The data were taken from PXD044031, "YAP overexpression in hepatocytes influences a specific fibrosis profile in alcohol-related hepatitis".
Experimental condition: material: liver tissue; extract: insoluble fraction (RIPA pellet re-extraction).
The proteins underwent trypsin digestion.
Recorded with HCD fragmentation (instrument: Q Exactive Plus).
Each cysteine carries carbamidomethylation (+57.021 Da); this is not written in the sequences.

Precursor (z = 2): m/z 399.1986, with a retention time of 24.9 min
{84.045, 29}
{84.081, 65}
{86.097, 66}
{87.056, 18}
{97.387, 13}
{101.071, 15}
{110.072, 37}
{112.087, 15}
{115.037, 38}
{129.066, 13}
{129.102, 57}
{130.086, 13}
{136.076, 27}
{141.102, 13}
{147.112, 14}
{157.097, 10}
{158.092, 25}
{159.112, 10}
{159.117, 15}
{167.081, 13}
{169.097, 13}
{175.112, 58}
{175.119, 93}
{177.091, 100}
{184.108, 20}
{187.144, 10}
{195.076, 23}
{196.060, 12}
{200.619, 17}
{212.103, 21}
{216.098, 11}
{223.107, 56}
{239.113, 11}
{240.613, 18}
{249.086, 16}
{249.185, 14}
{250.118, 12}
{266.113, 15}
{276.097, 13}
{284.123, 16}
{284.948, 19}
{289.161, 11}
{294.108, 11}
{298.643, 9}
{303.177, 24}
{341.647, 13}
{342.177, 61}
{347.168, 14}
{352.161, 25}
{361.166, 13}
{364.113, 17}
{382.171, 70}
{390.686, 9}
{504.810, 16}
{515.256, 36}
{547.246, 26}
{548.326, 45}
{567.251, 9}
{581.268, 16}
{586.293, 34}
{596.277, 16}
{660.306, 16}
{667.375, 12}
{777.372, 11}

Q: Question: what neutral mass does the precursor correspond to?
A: 796.383 Da, from (m/z − 1.00728) × 2.

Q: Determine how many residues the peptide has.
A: Its length is 7 residues.

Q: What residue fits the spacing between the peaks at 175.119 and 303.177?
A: Observed difference: 128.058. Matching residue: glutamine (Q). Residue mass: 128.059.

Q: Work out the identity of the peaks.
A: y1 +R 175.12, y2 +Q 303.18, y4 +DP 515.26, y5 +A 586.29, y6^2 +P 342.18, b2 +NP 212.10, y1-NH3 158.09, b2-NH3 195.08, b3-NH3 266.11, a1 87.06, a2 184.11, parent-NH3^2 390.69, internal-PAD 284.12, imm(Q-NH3) 84.05, imm(Q) 101.07, imm(R-NH3) 112.09

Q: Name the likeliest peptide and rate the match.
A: NPADPQR
How sure: 0.95